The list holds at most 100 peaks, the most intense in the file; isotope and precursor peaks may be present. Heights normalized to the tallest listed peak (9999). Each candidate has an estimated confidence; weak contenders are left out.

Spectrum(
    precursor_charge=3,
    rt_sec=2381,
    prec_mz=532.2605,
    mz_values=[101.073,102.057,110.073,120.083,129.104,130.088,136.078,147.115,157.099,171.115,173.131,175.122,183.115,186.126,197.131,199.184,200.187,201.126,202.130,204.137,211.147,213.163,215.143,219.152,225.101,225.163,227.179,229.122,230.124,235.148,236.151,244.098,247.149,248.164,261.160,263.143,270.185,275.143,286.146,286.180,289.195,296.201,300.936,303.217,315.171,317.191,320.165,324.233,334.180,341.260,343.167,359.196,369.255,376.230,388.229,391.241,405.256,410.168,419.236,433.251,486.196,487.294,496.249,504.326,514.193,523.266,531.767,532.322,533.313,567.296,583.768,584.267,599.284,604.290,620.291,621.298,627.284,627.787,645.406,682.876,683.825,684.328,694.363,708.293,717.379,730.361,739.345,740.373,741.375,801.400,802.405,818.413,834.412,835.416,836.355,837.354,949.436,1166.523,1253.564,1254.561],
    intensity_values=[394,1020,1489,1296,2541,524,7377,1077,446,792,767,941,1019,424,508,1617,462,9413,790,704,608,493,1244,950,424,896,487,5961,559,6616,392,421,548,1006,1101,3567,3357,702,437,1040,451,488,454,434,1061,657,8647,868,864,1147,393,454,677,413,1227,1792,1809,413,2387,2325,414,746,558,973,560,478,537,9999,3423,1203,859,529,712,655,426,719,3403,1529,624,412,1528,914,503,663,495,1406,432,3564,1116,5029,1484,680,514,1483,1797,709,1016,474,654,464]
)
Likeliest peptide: VEISSDSHPFYT[Formyl]GK (very likely, 90%)
PTMs: formylation on T12 | Molecular formula: C71H103N17O25 | Calculated monoisotopic mass: 1593.7311 Da | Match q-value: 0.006 | Protein's organism: Brochothrix thermosphacta | Order not fixed by the main ion series: V1-E2, S5-H8, P9-F10, Y11-T12
Annotated peaks: 102.057 imm(E) | 110.073 imm(H) | 120.083 imm(F) | 129.104 y1-H2O | 130.088 y1-NH3 | 136.078 imm(Y) | 147.115 y1 | 186.126 y2-H2O | 201.126 a2 | 202.130 a2+i | 204.137 y2 | 229.122 b2 | 230.124 b2+i | 315.171 y3-H2O | 496.249 y4 | 583.768 y10(2+) | 584.267 y10(2+)+i | 627.284 y11(2+) | 627.787 y11(2+)+i | 683.825 y12(2+) | 684.328 y12(2+)+i | 739.345 y13-H2O(2+) | 740.373 y6 | 741.375 y6+i | 1166.523 y10 | 1253.564 y11 | 1254.561 y11+i

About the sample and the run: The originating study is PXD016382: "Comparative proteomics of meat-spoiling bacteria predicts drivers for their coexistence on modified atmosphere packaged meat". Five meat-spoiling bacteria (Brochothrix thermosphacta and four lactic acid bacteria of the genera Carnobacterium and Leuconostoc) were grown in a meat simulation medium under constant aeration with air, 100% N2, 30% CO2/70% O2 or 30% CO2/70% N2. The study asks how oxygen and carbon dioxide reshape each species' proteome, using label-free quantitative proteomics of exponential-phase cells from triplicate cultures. Digestion: trypsin. Precursors were fragmented using HCD; instrument: Q Exactive HF-X.